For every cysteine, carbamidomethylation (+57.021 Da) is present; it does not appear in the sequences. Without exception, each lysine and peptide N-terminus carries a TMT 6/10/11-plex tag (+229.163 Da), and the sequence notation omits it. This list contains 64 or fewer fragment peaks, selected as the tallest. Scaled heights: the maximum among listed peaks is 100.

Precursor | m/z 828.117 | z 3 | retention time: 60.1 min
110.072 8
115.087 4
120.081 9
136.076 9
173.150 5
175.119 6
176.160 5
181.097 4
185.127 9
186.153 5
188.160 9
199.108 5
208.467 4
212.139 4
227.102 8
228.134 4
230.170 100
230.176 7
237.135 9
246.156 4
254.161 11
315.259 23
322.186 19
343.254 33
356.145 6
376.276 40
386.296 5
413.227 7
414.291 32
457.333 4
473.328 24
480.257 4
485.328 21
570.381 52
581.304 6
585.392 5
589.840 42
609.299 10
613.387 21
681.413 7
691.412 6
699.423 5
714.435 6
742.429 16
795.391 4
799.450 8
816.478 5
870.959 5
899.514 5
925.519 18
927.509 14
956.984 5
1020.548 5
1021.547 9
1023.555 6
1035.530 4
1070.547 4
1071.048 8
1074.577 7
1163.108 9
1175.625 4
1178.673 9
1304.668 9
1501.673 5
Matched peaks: 230.170 cleaved tag; 570.381 y3; 589.840 y8^2; 376.276 y1; 343.254 b1; 414.291 b2; 473.328 y2; 315.259 a1; 485.328 b3; 613.387 b4; 925.519 y6; 742.429 b5; 927.509 b7; 254.161 internal-PR; 609.299 internal-PRPEE; 120.081 F immonium; 1178.673 y8; 1304.668 b10; 799.450 b6; 227.102 internal-EP; 1071.048 y17^2 iso1; 681.413 y4-H2O; 1074.577 b8; 356.145 internal-PEE; 714.435 a5; 585.392 a4; 870.959 y13^2; 386.296 a2; 956.984 b15^2; 699.423 y4; 899.514 a7; 199.108 internal-EP-CO; 1070.547 y17^2; 1175.625 b9; 480.257 internal-EPRP; 457.333 a3
Possible identities:
1. LAAQEGQFTEPRPEEPPK (confidence 99%)
Formula: C105[13C]8H178N26[15N]2O34
Calculated mass: 2481.3269 Da
Bond coverage: 15 of 17
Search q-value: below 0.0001
Organism: Homo sapiens

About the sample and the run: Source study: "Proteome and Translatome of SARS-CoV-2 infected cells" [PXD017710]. The sample was prepared from Homo sapiens. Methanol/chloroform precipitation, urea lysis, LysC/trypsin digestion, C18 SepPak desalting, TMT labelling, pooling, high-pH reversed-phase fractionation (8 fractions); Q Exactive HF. The sample: run type: fraction series; material: cells; fraction: 3. Proteins were digested with trypsin. Note that the data were acquired on Q Exactive HF with HCD fragmentation.